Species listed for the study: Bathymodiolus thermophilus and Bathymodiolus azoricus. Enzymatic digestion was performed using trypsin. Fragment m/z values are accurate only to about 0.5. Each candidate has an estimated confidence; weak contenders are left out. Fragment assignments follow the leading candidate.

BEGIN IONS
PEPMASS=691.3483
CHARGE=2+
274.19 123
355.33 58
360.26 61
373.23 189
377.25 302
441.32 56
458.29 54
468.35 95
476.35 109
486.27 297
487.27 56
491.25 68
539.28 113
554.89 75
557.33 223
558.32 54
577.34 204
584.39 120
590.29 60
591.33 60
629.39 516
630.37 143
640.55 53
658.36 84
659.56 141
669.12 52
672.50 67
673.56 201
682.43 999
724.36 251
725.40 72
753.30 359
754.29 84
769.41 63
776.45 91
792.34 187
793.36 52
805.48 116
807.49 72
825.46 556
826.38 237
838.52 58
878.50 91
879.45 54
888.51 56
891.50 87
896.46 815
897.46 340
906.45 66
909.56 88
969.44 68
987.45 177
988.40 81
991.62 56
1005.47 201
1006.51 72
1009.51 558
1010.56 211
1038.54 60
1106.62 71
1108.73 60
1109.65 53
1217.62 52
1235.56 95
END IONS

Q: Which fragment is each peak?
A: y_3 +TEK at 377.25, y_4 +V at 476.35, y_5 +T at 577.34, y_6 +M(+15.99) at 724.36, y_7 +T at 825.46, y_8 +A at 896.46, y_9 +L at 1009.51, y_10 +V at 1108.73, y_10++ at 554.89, b_3 +SGE at 274.19, b_4 +V at 373.23, b_5 +L at 486.27, b_6 +A at 557.33, b_7 +T at 658.36, b_8 +M(+15.99) at 805.48, b_9 +T at 906.45, b_10 +V at 1005.47, b_11 +T at 1106.62, b_12 +E at 1235.56, y_3-NH3 at 360.26, y_7-H2O at 807.49, y_9-H2O at 991.62, b_4-H2O at 355.33, b_5-H2O at 468.35, b_6-H2O at 539.28, b_9-H2O at 888.51, b_10-H2O at 987.45, b_12-H2O at 1217.62, y_8-H2O or a_9 at 878.50, parent-H2O++ at 682.43, b_5 iso1 at 487.27, b_6 iso1 at 558.32, y_6 iso1 at 725.40, y_7 iso1 at 826.38, y_8 iso1 at 897.46, b_10-H2O iso1 at 988.40, b_10 iso1 at 1006.51, y_9 iso1 at 1010.56, y_10 iso1 at 1109.65

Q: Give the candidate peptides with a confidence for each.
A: SGEVLATM(+15.99)TVTEK
ID confidence: firm

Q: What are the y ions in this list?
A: y3, y4, y5, y6, y7, y8, y9 and y10.